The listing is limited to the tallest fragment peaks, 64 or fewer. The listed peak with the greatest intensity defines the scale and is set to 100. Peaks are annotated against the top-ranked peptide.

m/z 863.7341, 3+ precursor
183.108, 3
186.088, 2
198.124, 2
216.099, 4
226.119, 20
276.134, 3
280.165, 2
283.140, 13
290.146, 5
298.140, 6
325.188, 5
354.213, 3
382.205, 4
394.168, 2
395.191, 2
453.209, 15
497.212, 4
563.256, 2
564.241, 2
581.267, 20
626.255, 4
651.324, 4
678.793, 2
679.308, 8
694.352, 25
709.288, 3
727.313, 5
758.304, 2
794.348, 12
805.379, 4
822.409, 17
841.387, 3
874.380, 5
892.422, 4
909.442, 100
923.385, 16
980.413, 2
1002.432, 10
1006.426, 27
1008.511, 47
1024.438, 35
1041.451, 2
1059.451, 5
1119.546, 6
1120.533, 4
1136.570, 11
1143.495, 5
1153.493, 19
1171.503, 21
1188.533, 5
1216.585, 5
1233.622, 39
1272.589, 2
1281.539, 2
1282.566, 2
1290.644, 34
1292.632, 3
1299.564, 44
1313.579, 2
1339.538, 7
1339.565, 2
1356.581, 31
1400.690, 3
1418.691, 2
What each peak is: 290.146 y(2) +DR, 453.209 y(3) +Y, 581.267 y(4) +Q, 694.352 y(5) +L, 822.409 y(6) +Q, 909.442 y(7) +S, 1008.511 y(8) +V, 1136.570 y(9) +Q, 1233.622 y(10) +P, 1290.644 y(11) +G, 1418.691 y(12) +Q, 298.140 b(3) +[Delta:H(2)C(2)]-VGD, 395.191 b(4) +P, 794.348 b(7) +FHD, 923.385 b(8) +E, 1024.438 b(9) +T, 1171.503 b(10) +F, 1299.564 b(11) +Q, 1356.581 b(12) +G, 678.793 b(12)++, 563.256 y(4)-H2O, 564.241 y(4)-NH3, 805.379 y(6)-NH3, 892.422 y(7)-NH3, 1119.546 y(9)-NH3, 1216.585 y(10)-NH3, 1400.690 y(12)-H2O, 1006.426 b(9)-H2O, 1153.493 b(10)-H2O, 1339.565 b(12)-NH3, 186.088 int QG, 198.124 int PQ-CO, 216.099 int SQ, 226.119 int PQ, 276.134 int FQ, 283.140 int QGP, 325.188 int PQV, 382.205 int GPQV, 497.212 int DPFH, 626.255 int PFHDE
Candidate sequences:
* [Delta:H(2)C(2)]-VGDPFHDETFQGPQVSQLQYDR: 85%
* none of these: 15%
Modifications: an acetaldehyde adduct on the N-terminus
Mass error: -4.9 ppm
Explained intensity: 87%
Cleavages seen: 16 of 21
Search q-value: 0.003
Taxon: Sordaria macrospora

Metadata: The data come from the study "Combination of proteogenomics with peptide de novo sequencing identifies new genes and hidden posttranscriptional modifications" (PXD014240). Taxon: Sordaria macrospora. Sample conditions: strain: R19027 (wild type); genotype: wild type; genome: PRJNA391581; material: mycelium; time: 7 days; medium: BMM liquid medium; method: trypsin digestion, pH 8. The proteins underwent trypsin digestion.